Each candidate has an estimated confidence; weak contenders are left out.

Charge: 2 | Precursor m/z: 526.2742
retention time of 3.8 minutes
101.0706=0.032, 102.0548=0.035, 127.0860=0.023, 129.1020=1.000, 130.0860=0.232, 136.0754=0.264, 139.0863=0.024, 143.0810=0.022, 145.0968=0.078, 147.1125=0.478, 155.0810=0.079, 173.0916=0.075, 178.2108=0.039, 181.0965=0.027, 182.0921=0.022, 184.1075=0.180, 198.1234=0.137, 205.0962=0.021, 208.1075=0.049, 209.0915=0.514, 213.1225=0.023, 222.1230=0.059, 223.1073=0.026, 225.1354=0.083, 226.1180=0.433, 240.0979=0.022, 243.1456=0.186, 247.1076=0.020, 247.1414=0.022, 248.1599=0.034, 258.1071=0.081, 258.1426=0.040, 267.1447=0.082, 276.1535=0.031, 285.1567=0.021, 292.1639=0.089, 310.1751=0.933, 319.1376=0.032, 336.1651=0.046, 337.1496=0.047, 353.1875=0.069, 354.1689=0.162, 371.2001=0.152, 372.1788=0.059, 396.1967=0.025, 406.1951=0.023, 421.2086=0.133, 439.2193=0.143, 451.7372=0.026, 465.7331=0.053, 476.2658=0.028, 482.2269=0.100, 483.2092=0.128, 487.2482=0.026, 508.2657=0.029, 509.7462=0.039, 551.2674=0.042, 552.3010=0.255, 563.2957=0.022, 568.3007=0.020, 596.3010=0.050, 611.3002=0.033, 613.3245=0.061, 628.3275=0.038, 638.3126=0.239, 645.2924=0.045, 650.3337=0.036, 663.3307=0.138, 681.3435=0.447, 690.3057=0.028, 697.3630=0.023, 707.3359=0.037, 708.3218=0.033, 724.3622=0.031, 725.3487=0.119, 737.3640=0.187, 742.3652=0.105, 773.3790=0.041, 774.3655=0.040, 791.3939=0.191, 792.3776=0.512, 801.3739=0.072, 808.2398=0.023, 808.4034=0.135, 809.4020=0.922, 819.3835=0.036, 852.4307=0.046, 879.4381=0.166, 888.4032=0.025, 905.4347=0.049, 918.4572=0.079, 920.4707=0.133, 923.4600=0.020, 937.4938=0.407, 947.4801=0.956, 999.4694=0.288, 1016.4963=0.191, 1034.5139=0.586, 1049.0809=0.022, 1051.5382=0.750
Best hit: NKQELEYK
Confidence in the match: favoured
Other candidates: NKQEIEYK (outside chance)
Observed mass: 1050.534 Da
Peak annotations, taking the likeliest candidate: {"129.1020": "y1-H2O", "310.1751": "y2", "809.4020": "y6", "1051.5382": "prec", "792.3776": "y6-NH3", "147.1125": "y1", "681.3435": "y5", "226.1180": "b2-NH3", "937.4938": "y7", "136.0754": "imm(Y)", "552.3010": "y4", "130.0860": "y1-NH3", "791.3939": "y6-H2O", "243.1456": "b2", "371.2001": "b3", "439.2193": "y3", "663.3307": "y5-H2O", "920.4707": "y7-NH3", "421.2086": "y3-H2O", "725.3487": "b6-NH3", "742.3652": "b6", "292.1639": "y2-H2O", "225.1354": "b2-H2O", "258.1071": "internal QE", "353.1875": "b3-H2O", "613.3245": "b5", "596.3010": "b5-NH3", "905.4347": "b7", "102.0548": "imm(E)", "101.0706": "imm(Q)", "724.3622": "b6-H2O", "888.4032": "b7-NH3", "396.1967": "y6-H2O²⁺", "406.1951": "internal LEY", "240.0979": "internal QE-H2O"}

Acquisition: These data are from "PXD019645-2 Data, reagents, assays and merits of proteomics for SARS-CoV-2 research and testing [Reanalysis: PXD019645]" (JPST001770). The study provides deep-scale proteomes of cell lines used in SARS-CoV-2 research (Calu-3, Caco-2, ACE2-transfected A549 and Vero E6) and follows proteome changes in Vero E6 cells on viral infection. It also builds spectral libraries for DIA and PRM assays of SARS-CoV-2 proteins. Peptides were generated by digestion with trypsin. The spectra were recorded on Orbitrap Fusion Lumos.